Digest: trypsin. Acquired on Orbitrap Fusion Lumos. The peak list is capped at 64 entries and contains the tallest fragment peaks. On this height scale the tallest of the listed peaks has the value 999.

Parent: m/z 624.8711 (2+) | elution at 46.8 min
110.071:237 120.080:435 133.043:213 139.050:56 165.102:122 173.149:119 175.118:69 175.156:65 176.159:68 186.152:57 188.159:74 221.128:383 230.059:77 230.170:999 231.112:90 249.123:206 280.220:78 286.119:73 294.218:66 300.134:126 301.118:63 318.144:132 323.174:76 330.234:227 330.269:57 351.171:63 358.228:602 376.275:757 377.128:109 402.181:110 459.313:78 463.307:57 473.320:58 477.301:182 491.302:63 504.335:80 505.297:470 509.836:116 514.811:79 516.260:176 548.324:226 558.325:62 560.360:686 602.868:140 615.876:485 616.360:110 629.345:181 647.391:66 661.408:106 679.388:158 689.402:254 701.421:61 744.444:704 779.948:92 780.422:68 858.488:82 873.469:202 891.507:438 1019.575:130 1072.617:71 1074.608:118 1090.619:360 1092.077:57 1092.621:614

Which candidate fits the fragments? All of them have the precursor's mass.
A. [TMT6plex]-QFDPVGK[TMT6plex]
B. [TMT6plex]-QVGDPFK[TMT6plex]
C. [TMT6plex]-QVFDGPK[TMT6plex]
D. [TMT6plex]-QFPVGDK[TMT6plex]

D
Matching the b and y ions to the spectrum gives 6 for A, 5 for B, 5 for C and 10 for D.

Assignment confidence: very strong
Assigned peaks: 376.275 y1 | 491.302 y2 | 548.324 y3 | 647.391 y4 | 744.444 y5 | 891.507 y6 | 358.228 b1 | 505.297 b2 | 701.421 b4 | 873.469 b6 | 330.234 a1 | 477.301 a2 | 616.360 parent-NH3++ | 120.080 imm F | 230.170 cleaved tag